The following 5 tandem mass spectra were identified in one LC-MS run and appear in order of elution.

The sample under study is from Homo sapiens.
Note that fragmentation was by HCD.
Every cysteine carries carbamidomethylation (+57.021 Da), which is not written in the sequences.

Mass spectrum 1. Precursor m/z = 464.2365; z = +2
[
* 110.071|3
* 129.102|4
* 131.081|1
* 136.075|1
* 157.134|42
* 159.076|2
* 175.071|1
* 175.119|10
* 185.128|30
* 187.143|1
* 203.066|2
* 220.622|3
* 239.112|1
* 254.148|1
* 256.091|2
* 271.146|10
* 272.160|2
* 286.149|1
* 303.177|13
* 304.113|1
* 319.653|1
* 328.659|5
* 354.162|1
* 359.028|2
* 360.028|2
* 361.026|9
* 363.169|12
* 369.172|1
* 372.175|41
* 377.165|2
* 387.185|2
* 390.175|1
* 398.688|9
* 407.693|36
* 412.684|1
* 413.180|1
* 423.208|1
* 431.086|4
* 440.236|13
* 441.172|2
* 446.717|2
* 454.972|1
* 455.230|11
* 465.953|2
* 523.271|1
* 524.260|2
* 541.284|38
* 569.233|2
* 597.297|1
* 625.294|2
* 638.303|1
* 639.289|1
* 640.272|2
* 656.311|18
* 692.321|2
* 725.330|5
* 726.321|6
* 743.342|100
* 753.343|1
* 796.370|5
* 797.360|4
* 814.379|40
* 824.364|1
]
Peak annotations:
175.119 y1 +R
303.177 y2 +Q
440.236 y3 +H
541.284 y4 +T
271.146 y4++
656.311 y5 +D
328.659 y5++
743.342 y6 +S
372.175 y6++
814.379 y7 +A
407.693 y7++
185.128 b2 +LA
272.160 b3 +S
387.185 b4 +D
625.294 b6 +TH
286.149 y2-NH3
423.208 y3-NH3
523.271 y4-H2O
524.260 y4-NH3
638.303 y5-H2O
639.289 y5-NH3
319.653 y5-H2O++
725.330 y6-H2O
726.321 y6-NH3
363.169 y6-H2O++
796.370 y7-H2O
797.360 y7-NH3
398.688 y7-H2O++
254.148 b3-H2O
369.172 b4-H2O
157.134 a2
597.297 a6
455.230 p-H2O++
131.081 internal AS-CO
159.076 internal AS
175.071 internal SD-CO
203.066 internal SD
239.112 internal TH
304.113 internal SDT
441.172 internal SDTH
110.071 imm H
Rank 1: LASDTHQR
Confidence: 0.99
Error: +1.6 ppm | Bond coverage: 7 of 7 | Protein's organism: Homo sapiens | Measured neutral mass: 926.458 Da

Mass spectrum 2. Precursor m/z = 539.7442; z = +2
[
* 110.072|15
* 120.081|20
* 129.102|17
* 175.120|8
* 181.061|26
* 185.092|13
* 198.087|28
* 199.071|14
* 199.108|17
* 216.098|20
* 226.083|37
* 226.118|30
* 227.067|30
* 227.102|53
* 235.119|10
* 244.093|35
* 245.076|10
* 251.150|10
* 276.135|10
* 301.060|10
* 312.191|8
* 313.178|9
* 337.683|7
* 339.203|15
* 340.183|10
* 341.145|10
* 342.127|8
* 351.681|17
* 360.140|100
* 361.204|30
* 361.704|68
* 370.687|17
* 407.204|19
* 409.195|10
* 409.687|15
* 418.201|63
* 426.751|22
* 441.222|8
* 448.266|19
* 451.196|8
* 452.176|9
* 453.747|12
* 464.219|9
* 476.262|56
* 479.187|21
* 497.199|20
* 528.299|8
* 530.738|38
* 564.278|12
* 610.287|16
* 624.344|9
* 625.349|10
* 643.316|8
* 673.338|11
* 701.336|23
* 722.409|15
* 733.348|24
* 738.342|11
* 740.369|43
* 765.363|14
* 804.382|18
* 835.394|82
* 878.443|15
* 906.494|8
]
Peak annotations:
360.140 y3 +PED
497.199 y4 +H
610.287 y5 +L
738.342 y6 +Q
835.394 y7 +P
418.201 y7++
244.093 b2 +QD
341.145 b3 +P
245.076 y2-H2O
342.127 y3-H2O
479.187 y4-H2O
409.195 y7-H2O++
409.687 y7-NH3++
226.083 b2-H2O
227.067 b2-NH3
451.196 b4-H2O
452.176 b4-NH3
564.278 b5-H2O
701.336 b6-H2O
464.219 b8-H2O++
216.098 a2
530.738 p-H2O++
199.108 internal PE-CO
226.118 internal PQ
227.102 internal PE
235.119 internal HP
251.150 internal LH
339.203 internal PQL
476.262 internal PQLH
110.072 imm H
Rank 1: QDPQLHPED
Confidence: 0.99
Error: +1.1 ppm | Bond coverage: 5 of 8 | Protein's organism: Homo sapiens | Measured neutral mass: 1077.474 Da

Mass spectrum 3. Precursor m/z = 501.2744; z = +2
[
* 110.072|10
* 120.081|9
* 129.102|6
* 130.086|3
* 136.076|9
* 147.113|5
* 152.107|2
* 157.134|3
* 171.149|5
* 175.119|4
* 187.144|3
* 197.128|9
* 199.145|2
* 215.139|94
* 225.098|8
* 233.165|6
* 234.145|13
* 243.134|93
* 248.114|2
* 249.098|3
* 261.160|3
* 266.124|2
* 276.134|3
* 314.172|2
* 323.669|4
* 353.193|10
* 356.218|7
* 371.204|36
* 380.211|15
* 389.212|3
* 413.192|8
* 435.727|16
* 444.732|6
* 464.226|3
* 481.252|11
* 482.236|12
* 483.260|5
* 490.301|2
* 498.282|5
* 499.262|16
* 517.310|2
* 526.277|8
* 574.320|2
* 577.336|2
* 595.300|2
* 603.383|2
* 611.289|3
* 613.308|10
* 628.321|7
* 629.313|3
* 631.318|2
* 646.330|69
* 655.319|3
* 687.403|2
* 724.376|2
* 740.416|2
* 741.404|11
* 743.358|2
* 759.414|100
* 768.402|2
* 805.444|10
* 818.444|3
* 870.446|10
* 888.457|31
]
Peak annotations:
147.113 y1 +K
234.145 y2 +S
371.204 y3 +H
499.262 y4 +Q
646.330 y5 +F
323.669 y5++
759.414 y6 +I
380.211 y6++
888.457 y7 +E
444.732 y7++
243.134 b2 +LE
356.218 b3 +I
768.402 b6 +FQH
129.102 y1-H2O
130.086 y1-NH3
353.193 y3-H2O
481.252 y4-H2O
482.236 y4-NH3
628.321 y5-H2O
741.404 y6-H2O
870.446 y7-H2O
435.727 y7-H2O++
215.139 a2
225.098 internal HS
233.165 internal IF-CO
261.160 internal IF
266.124 internal QH
276.134 internal FQ
413.192 internal FQH
526.277 internal IFQH
110.072 imm H
120.081 imm F
Rank 1: LEIFQHSK
Confidence: 0.99
Error: +0.1 ppm | Bond coverage: 7 of 7 | Protein's organism: Homo sapiens | Measured neutral mass: 1000.534 Da

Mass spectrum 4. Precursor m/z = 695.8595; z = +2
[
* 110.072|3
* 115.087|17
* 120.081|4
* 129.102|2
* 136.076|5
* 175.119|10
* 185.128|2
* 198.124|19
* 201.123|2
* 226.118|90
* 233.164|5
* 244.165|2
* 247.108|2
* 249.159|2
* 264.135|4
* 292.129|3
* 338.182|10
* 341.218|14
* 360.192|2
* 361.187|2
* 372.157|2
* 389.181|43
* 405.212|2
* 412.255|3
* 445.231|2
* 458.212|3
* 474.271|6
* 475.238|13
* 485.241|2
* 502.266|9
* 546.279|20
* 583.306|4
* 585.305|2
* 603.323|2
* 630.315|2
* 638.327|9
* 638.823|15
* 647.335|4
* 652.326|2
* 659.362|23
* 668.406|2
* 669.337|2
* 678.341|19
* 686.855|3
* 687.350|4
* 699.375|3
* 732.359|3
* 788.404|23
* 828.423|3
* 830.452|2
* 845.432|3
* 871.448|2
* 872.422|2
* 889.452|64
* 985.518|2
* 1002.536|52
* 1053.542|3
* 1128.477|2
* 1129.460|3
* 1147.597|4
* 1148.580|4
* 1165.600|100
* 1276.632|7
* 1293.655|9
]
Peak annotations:
175.119 y1 +R
338.182 y2 +Y
475.238 y3 +H
546.279 y4 +A
659.362 y5 +L
788.404 y6 +E
889.452 y7 +T
445.231 y7++
1002.536 y8 +L
1165.600 y9 +Y
583.306 y9++
1293.655 y10 +Q
647.335 y10++
226.118 b2 +PQ
389.181 b3 +Y
502.266 b4 +L
732.359 b6 +TE
845.432 b7 +L
1053.542 b9 +AH
458.212 y3-NH3
871.448 y7-H2O
872.422 y7-NH3
985.518 y8-NH3
1147.597 y9-H2O
1148.580 y9-NH3
1276.632 y10-NH3
638.327 y10-H2O++
638.823 y10-NH3++
372.157 b3-NH3
485.241 b4-NH3
585.305 b5-H2O
198.124 a2
361.187 a3
474.271 a4
686.855 p-H2O++
687.350 p-NH3++
185.128 internal LA
264.135 internal QY-CO
292.129 internal QY
405.212 internal QYL
110.072 imm H
136.076 imm Y
Rank 1: PQYLTELAHYR
Confidence: 0.99
Error: +0.2 ppm | Bond coverage: 10 of 10 | Protein's organism: Homo sapiens | Measured neutral mass: 1389.704 Da

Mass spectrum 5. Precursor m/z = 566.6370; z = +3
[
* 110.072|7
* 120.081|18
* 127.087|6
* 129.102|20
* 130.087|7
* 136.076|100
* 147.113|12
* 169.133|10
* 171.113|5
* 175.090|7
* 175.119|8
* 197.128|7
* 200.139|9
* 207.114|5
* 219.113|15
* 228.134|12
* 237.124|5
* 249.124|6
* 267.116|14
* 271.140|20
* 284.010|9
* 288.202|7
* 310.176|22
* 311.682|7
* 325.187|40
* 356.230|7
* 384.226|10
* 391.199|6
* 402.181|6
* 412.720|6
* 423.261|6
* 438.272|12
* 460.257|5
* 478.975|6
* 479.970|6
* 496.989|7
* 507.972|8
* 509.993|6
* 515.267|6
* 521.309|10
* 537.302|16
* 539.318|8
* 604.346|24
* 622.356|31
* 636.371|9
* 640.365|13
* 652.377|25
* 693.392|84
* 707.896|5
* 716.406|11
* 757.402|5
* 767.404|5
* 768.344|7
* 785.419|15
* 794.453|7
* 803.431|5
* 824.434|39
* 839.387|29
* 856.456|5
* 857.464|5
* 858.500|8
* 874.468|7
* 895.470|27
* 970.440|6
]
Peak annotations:
147.113 y1 +K
310.176 y2 +Y
423.261 y3 +I
537.302 y4 +N
636.371 y5 +V
693.392 y6 +G
824.434 y7 +M
412.720 y7++
895.470 y8 +A
197.128 b2 +PV
325.187 b3 +Q
438.272 b4 +L
539.318 b5 +T
640.365 b6 +T
803.431 b7 +Y
874.468 b8 +A
129.102 y1-H2O
130.087 y1-NH3
521.309 b5-H2O
622.356 b6-H2O
785.419 b7-H2O
856.456 b8-H2O
169.133 a2
200.139 internal VQ-CO
228.134 internal VQ
271.140 internal GVN
384.226 internal GVNI
391.199 internal NIY
402.181 internal MGVN
136.076 imm Y
857.464 b8-H2O M+1
Rank 1: PVQLTTYAMGVNIYK
Confidence: 0.99
Error: +2.0 ppm | Bond coverage: 13 of 14 | Protein's organism: Homo sapiens | Measured neutral mass: 1696.889 Da